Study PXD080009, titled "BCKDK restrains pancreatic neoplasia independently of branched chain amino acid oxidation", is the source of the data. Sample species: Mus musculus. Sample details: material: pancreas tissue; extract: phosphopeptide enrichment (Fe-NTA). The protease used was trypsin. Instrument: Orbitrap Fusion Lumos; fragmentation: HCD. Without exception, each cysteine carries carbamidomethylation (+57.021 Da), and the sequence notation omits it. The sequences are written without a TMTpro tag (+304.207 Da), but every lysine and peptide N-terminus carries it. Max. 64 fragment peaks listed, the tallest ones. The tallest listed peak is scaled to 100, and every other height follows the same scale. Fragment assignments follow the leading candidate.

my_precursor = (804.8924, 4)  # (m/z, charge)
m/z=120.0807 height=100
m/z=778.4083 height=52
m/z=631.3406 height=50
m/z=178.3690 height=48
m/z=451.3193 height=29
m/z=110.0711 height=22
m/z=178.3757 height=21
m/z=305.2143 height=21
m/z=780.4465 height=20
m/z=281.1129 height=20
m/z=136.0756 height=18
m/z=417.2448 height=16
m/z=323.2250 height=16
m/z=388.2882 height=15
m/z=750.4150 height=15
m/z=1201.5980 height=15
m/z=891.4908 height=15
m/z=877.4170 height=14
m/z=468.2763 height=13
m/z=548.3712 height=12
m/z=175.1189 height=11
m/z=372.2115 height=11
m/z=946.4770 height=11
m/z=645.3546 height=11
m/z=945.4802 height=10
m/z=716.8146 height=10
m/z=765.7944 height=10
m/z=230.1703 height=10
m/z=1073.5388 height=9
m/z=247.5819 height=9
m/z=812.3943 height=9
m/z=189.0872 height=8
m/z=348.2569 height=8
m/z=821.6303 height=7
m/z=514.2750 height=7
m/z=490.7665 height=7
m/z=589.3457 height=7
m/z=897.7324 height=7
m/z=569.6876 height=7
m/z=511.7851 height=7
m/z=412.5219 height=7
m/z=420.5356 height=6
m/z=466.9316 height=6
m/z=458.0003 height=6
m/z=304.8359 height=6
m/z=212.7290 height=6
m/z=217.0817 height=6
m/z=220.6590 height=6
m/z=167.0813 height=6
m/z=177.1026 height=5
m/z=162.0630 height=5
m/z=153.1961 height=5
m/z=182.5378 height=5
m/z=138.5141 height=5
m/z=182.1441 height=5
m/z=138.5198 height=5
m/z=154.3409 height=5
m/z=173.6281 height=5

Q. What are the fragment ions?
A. y1 +R 175.1189; y3 +LE 417.2448; y5 +LD 645.3546; y7 +HY 945.4802; y8 +Q 1073.5388; y9 +Q 1201.5980; y13++ 812.3943; b1 +Y 468.2763; b2 +Y 631.3406; b3 +F 778.4083; b4 +L 891.4908; a3 750.4150; internal SE-CO 189.0872; internal SE 217.0817; immonium H 110.0711; immonium F 120.0807; immonium Y 136.0756; whole tag 305.2143; y7 isotope 946.4770

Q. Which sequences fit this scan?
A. YYFLSEEVEEGDHLQQHYLDLER, 0.99